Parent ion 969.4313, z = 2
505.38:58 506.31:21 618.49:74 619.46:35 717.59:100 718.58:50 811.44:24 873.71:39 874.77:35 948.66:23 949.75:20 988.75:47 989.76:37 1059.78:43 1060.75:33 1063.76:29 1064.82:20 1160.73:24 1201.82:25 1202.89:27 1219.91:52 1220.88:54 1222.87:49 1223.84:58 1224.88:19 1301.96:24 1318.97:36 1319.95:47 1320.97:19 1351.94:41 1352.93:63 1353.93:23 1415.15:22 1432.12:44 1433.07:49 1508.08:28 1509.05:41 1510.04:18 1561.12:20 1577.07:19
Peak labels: {"1160.73": "y9"}
Sequence: M[+15.9949]TLSDDVNFEEFVM[+15.9949]TK - 60% / none of these - 40%

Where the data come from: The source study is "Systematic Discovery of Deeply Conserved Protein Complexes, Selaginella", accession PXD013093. Sample from Selaginella moellendorffii. Conditions of this sample: run type: fraction series; material: green tissue; extract: native protein extract, size exclusion chromatography; fraction: SEC fraction 12. Digested with trypsin. Acquired on Orbitrap Fusion Lumos. Fragment tolerance: 0.5 m/z.